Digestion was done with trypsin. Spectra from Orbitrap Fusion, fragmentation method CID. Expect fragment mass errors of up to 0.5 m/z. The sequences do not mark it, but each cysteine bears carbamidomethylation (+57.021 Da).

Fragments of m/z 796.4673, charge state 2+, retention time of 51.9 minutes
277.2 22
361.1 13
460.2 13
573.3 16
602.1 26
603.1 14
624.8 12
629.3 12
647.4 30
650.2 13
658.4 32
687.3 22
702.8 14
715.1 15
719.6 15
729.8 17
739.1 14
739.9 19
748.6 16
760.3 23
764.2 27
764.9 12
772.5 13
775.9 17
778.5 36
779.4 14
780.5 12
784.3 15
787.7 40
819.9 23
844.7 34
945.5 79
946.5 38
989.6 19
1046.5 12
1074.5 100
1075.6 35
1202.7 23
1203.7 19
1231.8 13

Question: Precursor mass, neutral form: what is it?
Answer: 1590.920 Da = 2 × (m/z − 1.00728).

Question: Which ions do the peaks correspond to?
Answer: 1074.5 y10, 945.5 y9, 787.7 prec-18(2+), 946.5 y9 isotope, 1075.6 y10 isotope, 844.7 y8, 658.4 y12(2+), 647.4 b5, 602.1 y11(2+), 1202.7 y11, 277.2 b2, 1203.7 y11 isotope, 748.6 b6, 573.3 y5, 715.1 y13(2+), 361.1 y3, 1231.8 b11, 460.2 y4, 629.3 b5-18

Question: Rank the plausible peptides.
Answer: YLLKETGTILVEGR
Match confidence: 0.99
Other contenders: none

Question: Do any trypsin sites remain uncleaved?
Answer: The peptide has 1, after K4.

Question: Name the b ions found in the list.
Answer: b2, b5, b6 and b11.

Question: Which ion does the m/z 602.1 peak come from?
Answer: The ion observed at m/z 602.1 is y11(2+). It represents the last 11 residues (KETGTILVEGR), charge 2+.

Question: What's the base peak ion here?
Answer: The peak at m/z 1074.5 is y10: the last 10 residues (ETGTILVEGR), charge 1+.